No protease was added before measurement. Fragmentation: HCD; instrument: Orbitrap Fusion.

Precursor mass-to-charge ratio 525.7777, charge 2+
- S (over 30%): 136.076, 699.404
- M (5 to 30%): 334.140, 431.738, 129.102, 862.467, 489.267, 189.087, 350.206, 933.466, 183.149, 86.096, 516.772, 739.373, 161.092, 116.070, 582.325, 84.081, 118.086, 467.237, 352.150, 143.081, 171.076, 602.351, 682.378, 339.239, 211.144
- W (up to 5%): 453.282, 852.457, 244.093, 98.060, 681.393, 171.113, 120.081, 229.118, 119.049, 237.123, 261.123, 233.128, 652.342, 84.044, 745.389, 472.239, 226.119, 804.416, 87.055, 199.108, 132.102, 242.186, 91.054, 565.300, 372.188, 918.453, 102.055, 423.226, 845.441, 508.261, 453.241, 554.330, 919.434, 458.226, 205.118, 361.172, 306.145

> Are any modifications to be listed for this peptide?
No.

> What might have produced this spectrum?
STYPIKNEV
Probability correct: 99%

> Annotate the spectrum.
118.086: y1 +V
361.172: y3 +NE
489.267: y4 +K
602.351: y5 +I
699.404: y6 +P
350.206: y6++
862.467: y7 +Y
431.738: y7++
189.087: b2 +ST
352.150: b3 +Y
933.466: b8
467.237: b8++
229.118: y2-H2O
472.239: y4-NH3
681.393: y6-H2O
682.378: y6-NH3
845.441: y7-NH3
423.226: y7-NH3++
171.076: b2-H2O
334.140: b3-H2O
161.092: a2
516.772: parent-H2O++
183.149: internal-PI-CO
211.144: internal-PI
233.128: internal-YP-CO
242.186: internal-IK
244.093: internal-NE
261.123: internal-YP
339.239: internal-PIK
372.188: internal-KNE
453.282: internal-PIKN
582.325: internal-PIKNE
84.044: immonium E-H2O
84.081: immonium K-NH3
86.096: immonium L/I
87.055: immonium N
102.055: immonium E
136.076: immonium Y

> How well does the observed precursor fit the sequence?
The calculated value is m/z 525.7769, and the resulting error is +1.4 ppm.